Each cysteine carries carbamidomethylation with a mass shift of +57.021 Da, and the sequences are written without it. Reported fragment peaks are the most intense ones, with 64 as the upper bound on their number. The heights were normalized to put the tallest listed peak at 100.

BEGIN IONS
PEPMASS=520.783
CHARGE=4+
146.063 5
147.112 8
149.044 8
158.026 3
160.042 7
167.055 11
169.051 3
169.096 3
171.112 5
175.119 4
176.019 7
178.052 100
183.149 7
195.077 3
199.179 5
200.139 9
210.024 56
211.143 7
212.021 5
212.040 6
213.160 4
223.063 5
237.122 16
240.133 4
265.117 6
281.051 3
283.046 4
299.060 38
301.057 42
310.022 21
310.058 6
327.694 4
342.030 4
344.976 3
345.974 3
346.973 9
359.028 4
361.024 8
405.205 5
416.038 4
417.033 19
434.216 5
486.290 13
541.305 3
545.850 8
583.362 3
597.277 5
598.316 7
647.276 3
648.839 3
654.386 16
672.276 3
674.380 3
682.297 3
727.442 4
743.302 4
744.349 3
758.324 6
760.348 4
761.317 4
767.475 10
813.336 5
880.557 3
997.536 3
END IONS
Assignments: 147.112 (y1); 541.305 (y4); 654.386 (y5); 327.694 (y5^2); 767.475 (y6); 880.557 (y7); 545.850 (y9^2); 647.276 (b5)
Best match: TQKCELDDPLILIHEKK
Est. probability: 90%
Formula: C91H154N24O29S
Precursor neutral mass: 2079.103 Da

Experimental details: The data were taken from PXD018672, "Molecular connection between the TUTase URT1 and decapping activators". The specimen is from Arabidopsis thaliana. Digest: trypsin.